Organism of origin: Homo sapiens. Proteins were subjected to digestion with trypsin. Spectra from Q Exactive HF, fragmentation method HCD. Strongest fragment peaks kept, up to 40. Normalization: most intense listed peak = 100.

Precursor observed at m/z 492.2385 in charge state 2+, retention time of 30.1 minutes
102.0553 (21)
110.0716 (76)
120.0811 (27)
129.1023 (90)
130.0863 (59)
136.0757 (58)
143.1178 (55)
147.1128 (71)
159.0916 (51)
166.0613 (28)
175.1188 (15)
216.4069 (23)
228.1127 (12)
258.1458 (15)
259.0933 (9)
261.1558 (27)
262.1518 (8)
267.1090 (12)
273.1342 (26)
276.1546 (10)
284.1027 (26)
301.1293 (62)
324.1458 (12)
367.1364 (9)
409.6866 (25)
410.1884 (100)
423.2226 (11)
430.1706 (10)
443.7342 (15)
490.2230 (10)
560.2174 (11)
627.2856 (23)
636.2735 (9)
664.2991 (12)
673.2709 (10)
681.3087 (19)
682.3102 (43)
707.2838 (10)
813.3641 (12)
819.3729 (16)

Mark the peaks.
m/z 110.0716: imm H
m/z 129.1023: y1-18
m/z 130.0863: y1-17
m/z 143.1178: a2
m/z 147.1128: y1
m/z 159.0916: imm W
m/z 261.1558: y2
m/z 324.1458: internal WH
m/z 367.1364: internal HND
m/z 490.2230: y4
m/z 627.2856: y5
m/z 813.3641: y6

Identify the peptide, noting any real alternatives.
GIWHNDNK (near certain, 99%)

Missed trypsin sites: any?
No.

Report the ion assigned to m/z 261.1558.
It is y2 at m/z 261.1558: the last 2 residues (NK), charge 1+.

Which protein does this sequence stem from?
Creatine kinase B-type (CKB, P12277), residues 216 to 223; the same sequence is also encoded elsewhere (other genes: 1).

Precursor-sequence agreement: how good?
The calculated m/z is 492.2383, so the error is +0.4 ppm.